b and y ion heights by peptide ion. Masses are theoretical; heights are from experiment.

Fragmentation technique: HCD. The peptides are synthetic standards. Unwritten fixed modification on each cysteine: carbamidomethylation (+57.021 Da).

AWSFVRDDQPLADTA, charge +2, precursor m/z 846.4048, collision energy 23
191.103 = 214 y2, 258.124 = 175 b2, 306.130 = 106 y3, 377.167 = 93 y4, 553.257 = 90 b9^2, 587.304 = 725 y6, 601.783 = 126 b10^2, 658.325 = 272 b11^2, 693.844 = 411 b12^2, 715.362 = 108 y7
747.394 = 111 b6, 751.357 = 503 b13^2, 801.881 = 770 b14^2, 977.448 = 116 b8, 1101.517 = 129 y10, 1105.506 = 1000 b9, 1315.643 = 307 b11, 1386.680 = 193 b12, 1501.707 = 102 b13

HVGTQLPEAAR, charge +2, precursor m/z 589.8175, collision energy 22
175.119 = 14 y1, 237.135 = 619 b2, 294.156 = 18 b3, 317.193 = 36 y3, 395.204 = 34 b4, 521.288 = 74 y10^2, 523.262 = 49 b5, 543.289 = 142 y5, 636.346 = 112 b6, 656.373 = 61 y6
784.431 = 68 y7, 862.442 = 38 b8, 885.479 = 51 y8, 942.500 = 1000 y9, 1004.516 = 16 b10, 1041.569 = 149 y10

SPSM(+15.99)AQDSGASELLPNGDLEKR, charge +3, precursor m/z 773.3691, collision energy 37
175.119 = 141 y1, 185.092 = 44 b2, 272.124 = 18 b3, 303.214 = 155 y2, 416.220 = 18 y7^2, 419.159 = 34 b4, 432.257 = 24 y3, 464.746 = 160 y8^2, 490.197 = 43 b5, 521.288 = 29 y9^2
545.341 = 187 y4, 618.255 = 54 b6, 660.367 = 22 y5, 717.389 = 100 y6, 733.282 = 65 b7, 820.314 = 33 b8, 831.432 = 140 y7, 877.336 = 69 b9, 928.485 = 1000 y8, 948.373 = 71 b10
1035.405 = 15 b11, 1041.569 = 115 y9, 1154.653 = 28 y10, 1164.447 = 55 b12, 1277.531 = 13 b13, 1283.695 = 9 y11, 1370.727 = 10 y12

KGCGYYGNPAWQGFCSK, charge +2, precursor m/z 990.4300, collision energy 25
147.113 = 70 y1, 234.145 = 87 y2, 346.154 = 88 b3, 394.175 = 322 y3, 541.244 = 81 y4, 566.239 = 312 b5, 598.265 = 607 y5, 720.312 = 66 b13^2, 726.324 = 384 y6, 729.302 = 111 b6
786.324 = 93 b7, 900.367 = 682 b8, 912.403 = 401 y7, 926.383 = 385 y16^2, 1068.457 = 342 b10, 1080.493 = 1000 y9, 1194.536 = 80 y10, 1251.557 = 338 y11, 1254.536 = 432 b11, 1382.595 = 337 b12
1414.621 = 260 y12, 1586.685 = 248 b14

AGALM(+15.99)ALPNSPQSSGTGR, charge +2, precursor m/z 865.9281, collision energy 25
175.119 = 4 y1, 200.103 = 16 b3, 232.140 = 12 y2, 313.187 = 18 b4, 333.188 = 6 y3, 390.210 = 21 y4, 460.222 = 51 b5, 477.242 = 14 y5, 531.260 = 155 b6, 544.260 = 13 y11^2
564.274 = 20 y6, 600.802 = 9 y12^2, 644.344 = 313 b7, 692.332 = 5 y7, 709.838 = 23 y14^2, 741.396 = 7 b8, 766.380 = 15 y15^2, 789.385 = 78 y8, 801.899 = 6 y16^2, 855.439 = 9 b9
876.417 = 36 y9, 942.471 = 22 b10, 990.460 = 18 y10, 1087.513 = 1000 y11, 1167.583 = 5 b12, 1200.597 = 107 y12, 1254.615 = 5 b13, 1271.634 = 91 y13, 1341.647 = 5 b14, 1418.669 = 35 y14
1499.716 = 2 b16

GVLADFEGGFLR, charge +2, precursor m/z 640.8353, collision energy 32
157.097 = 365 b2, 175.119 = 323 y1, 270.181 = 751 b3, 288.203 = 58 y2, 341.218 = 160 b4, 413.216 = 28 y7^2, 456.245 = 40 b5, 492.293 = 89 y4, 549.314 = 594 y5, 562.790 = 58 y10^2
603.314 = 53 b6, 678.357 = 504 y6, 825.425 = 565 y7, 940.452 = 1000 y8, 1011.489 = 823 y9, 1124.573 = 219 y10

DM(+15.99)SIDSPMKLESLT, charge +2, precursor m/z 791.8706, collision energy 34
120.066 = 271 y1, 233.150 = 316 y2, 263.070 = 1000 b2, 350.102 = 574 b3, 463.186 = 71 b4, 511.220 = 36 b9^2, 578.213 = 80 b5, 632.283 = 31 b11^2, 665.245 = 48 b6, 690.403 = 128 y6
893.338 = 60 b8, 918.496 = 123 y8, 1005.529 = 51 y9, 1021.433 = 57 b9, 1120.555 = 91 y10, 1134.517 = 80 b10, 1263.560 = 92 b11, 1350.592 = 47 b12

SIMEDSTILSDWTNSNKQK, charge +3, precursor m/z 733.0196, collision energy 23
147.113 = 3 y1, 201.123 = 268 b2, 275.171 = 3 y2, 332.164 = 39 b3, 461.206 = 17 b4, 503.259 = 4 y8^2, 576.233 = 12 b5, 660.831 = 34 y11^2, 717.373 = 33 y12^2, 718.384 = 18 y6
767.897 = 31 y13^2, 811.413 = 75 y14^2, 819.432 = 5 y7, 868.926 = 222 y15^2, 933.447 = 360 y16^2, 990.481 = 36 b9, 998.968 = 1000 y17^2, 1005.511 = 17 y8, 1207.570 = 16 y10, 1320.654 = 13 y11

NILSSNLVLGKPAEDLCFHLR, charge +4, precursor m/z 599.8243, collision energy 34
175.119 = 330 y1, 228.134 = 827 b2, 288.203 = 148 y2, 341.218 = 216 b3, 366.684 = 83 y5^2, 423.226 = 73 y6^2, 425.262 = 151 y3, 428.250 = 74 b4, 515.282 = 163 b5, 519.273 = 59 y13^3
552.296 = 56 y14^3, 572.330 = 299 y4, 580.779 = 77 y9^2, 629.306 = 863 y10^2, 693.353 = 262 y11^2, 721.864 = 506 y12^2, 732.361 = 338 y5, 742.409 = 76 b7, 776.422 = 70 b15^2, 778.406 = 824 y13^2
827.940 = 551 y14^2, 845.445 = 181 y6, 884.482 = 140 y15^2, 941.504 = 108 y16^2, 960.472 = 170 y7, 985.020 = 120 y17^2, 1028.536 = 113 y18^2, 1089.515 = 104 y8, 1160.552 = 89 y9, 1257.604 = 1000 y10
1442.721 = 51 y12, 1555.805 = 50 y13

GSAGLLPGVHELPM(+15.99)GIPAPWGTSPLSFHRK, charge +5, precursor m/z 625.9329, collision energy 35
145.061 = 137 b2, 147.113 = 102 y1, 216.098 = 57 b3, 273.119 = 128 b4, 294.174 = 27 y4^2, 303.214 = 59 y2, 337.690 = 14 y5^2, 386.203 = 139 b5, 440.273 = 109 y3, 442.759 = 70 y7^2
471.586 = 341 y12^3, 486.275 = 42 y8^2, 495.265 = 22 y13^3, 499.287 = 93 b6, 509.769 = 18 b11^2, 527.616 = 23 y14^3, 536.799 = 30 y9^2, 565.309 = 236 y10^2, 565.311 = 236 y15^3, 566.311 = 105 b12^2
587.341 = 94 y4, 633.330 = 322 y17^3, 653.362 = 21 b8, 658.349 = 223 y11^2, 674.373 = 124 y5, 706.875 = 1000 y12^2, 716.866 = 52 b15^2, 742.394 = 148 y13^2, 773.408 = 32 b16^2, 787.457 = 32 y6
790.920 = 545 y14^2, 884.510 = 251 y7, 971.542 = 119 y8, 1072.590 = 69 y9, 1129.611 = 229 y10, 1131.616 = 73 b12, 1315.691 = 74 y11, 1412.743 = 81 y12

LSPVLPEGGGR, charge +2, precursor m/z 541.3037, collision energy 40
175.119 = 242 y1, 201.123 = 172 b2, 238.117 = 22 y5^2, 286.643 = 151 y6^2, 298.176 = 18 b3, 343.185 = 46 y7^2, 346.183 = 164 y4, 397.245 = 42 b4, 441.246 = 43 y9^2, 475.226 = 53 y5
572.279 = 1000 y6, 685.363 = 337 y7, 784.431 = 96 y8, 881.484 = 133 y9, 968.516 = 19 y10

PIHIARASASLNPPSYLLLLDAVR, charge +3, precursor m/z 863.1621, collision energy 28
175.119 = 42 y1, 211.144 = 53 b2, 345.224 = 44 y3, 348.203 = 28 b3, 460.251 = 37 y4, 502.785 = 105 b10^2, 559.327 = 59 b11^2, 573.336 = 78 y5, 616.349 = 425 b12^2, 630.372 = 39 y11^2
664.875 = 86 b13^2, 678.898 = 1000 y12^2, 686.420 = 77 y6, 688.425 = 25 b6, 735.919 = 30 y13^2, 799.504 = 76 y7, 838.449 = 43 b16^2, 894.991 = 32 b17^2, 912.588 = 64 y8, 951.533 = 31 b18^2
1075.651 = 41 y9, 1117.648 = 92 b11, 1189.171 = 35 y22^2, 1231.691 = 402 b12, 1259.736 = 218 y11, 1356.789 = 160 y12, 1470.832 = 26 y13

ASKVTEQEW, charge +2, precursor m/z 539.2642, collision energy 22
159.076 = 60 b2, 205.097 = 896 y1, 287.171 = 81 b3, 334.140 = 210 y2, 372.698 = 62 b7^2, 386.240 = 195 b4, 437.219 = 131 b8^2, 462.198 = 96 y3, 487.287 = 225 b5, 503.746 = 9 y8^2
591.241 = 103 y4, 616.330 = 175 b6, 692.289 = 122 y5, 744.389 = 351 b7, 791.357 = 118 y6, 873.431 = 1000 b8, 919.452 = 101 y7, 1006.484 = 32 y8

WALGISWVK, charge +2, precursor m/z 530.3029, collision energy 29
147.113 = 200 y1, 246.181 = 124 y2, 258.124 = 547 b2, 371.208 = 45 b3, 432.261 = 35 y3, 519.293 = 193 y4, 632.377 = 38 y5, 689.398 = 617 y6, 802.482 = 1000 y7, 873.519 = 636 y8